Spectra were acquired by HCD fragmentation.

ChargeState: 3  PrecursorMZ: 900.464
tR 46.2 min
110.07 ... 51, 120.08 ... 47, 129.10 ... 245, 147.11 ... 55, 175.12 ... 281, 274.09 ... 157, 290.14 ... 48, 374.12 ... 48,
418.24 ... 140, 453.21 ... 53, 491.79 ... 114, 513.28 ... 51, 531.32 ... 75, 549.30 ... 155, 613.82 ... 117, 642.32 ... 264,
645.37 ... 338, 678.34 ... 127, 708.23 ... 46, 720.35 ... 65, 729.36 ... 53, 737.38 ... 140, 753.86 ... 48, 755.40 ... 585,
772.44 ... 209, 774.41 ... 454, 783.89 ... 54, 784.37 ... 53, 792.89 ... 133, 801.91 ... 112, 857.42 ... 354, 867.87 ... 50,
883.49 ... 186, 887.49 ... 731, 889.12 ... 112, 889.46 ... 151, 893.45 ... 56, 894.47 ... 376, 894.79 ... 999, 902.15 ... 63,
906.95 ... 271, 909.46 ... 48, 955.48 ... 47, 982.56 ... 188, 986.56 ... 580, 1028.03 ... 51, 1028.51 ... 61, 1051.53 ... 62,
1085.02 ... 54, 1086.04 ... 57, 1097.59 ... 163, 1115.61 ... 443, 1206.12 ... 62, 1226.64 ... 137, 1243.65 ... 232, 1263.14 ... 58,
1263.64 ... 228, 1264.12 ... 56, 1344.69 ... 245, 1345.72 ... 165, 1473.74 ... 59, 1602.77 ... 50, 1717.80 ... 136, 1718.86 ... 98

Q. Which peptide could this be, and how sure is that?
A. RLNEELKVDEETQEVLENLKDR
Confidence in the match: high, 99%
Could also be: none in contention

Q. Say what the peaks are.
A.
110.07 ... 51 ?, 120.08 ... 47 ?, 129.10 ... 245 ?, 147.11 ... 55 ?, 175.12 ... 281 y1, 274.09 ... 157 ?, 290.14 ... 48 y2, 374.12 ... 48 int DEE,
418.24 ... 140 y3, 453.21 ... 53 ?, 491.79 ... 114 b8++, 513.28 ... 51 b4, 531.32 ... 75 y4, 549.30 ... 155 b9++, 613.82 ... 117 b10++, 642.32 ... 264 b5,
645.37 ... 338 y5, 678.34 ... 127 b11++, 708.23 ... 46 ?, 720.35 ... 65 b12-NH3++, 729.36 ... 53 ?, 737.38 ... 140 y12++, 753.86 ... 48 ?, 755.40 ... 585 b6,
772.44 ... 209 ?, 774.41 ... 454 y6, 783.89 ... 54 b13-H2O++, 784.37 ... 53 b13-NH3++, 792.89 ... 133 b13++, 801.91 ... 112 y13++, 857.42 ... 354 b14++, 867.87 ... 50 ?,
883.49 ... 186 b7, 887.49 ... 731 y7, 889.12 ... 112 ?, 889.46 ... 151 ?, 893.45 ... 56 ?, 894.47 ... 376 precursor-H2O+++, 894.79 ... 999 precursor-NH3+++, 902.15 ... 63 ?,
906.95 ... 271 b15++, 909.46 ... 48 ?, 955.48 ... 47 ?, 982.56 ... 188 b8, 986.56 ... 580 y8, 1028.03 ... 51 b17++, 1028.51 ... 61 ?, 1051.53 ... 62 ?,
1085.02 ... 54 b18++, 1086.04 ... 57 ?, 1097.59 ... 163 b9, 1115.61 ... 443 y9, 1206.12 ... 62 ?, 1226.64 ... 137 b10, 1243.65 ... 232 y10, 1263.14 ... 58 b21++,
1263.64 ... 228 y21-NH3++, 1264.12 ... 56 ?, 1344.69 ... 245 y11, 1345.72 ... 165 ?, 1473.74 ... 59 y12, 1602.77 ... 50 y13, 1717.80 ... 136 y14, 1718.86 ... 98 ?

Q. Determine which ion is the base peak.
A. The ion at m/z 894.79 is precursor-NH3+++, corresponding to the whole peptide after loss of ammonia.